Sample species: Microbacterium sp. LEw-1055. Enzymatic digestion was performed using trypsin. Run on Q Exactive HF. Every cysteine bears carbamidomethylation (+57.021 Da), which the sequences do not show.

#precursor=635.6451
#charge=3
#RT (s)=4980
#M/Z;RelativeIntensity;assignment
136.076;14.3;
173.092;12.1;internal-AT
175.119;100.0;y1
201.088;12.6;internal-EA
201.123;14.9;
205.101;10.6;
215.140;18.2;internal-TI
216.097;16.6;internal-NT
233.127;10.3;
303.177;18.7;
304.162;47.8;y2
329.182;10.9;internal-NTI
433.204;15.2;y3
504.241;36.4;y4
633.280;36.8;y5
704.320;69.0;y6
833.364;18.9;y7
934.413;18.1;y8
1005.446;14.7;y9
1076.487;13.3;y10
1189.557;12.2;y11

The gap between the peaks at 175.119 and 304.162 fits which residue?
It works out to 129.043, which fits glutamate (E) (residue mass 129.043).

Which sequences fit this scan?
  SSNVNTIIAATEAEAEER - very strong

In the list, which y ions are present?
y1, y2, y3, y4, y5, y6, y7, y8, y9, y10 and y11.

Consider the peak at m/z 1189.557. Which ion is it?
m/z 1189.557 is due to y11, that is, the last 11 residues (IAATEAEAEER), charge 1+.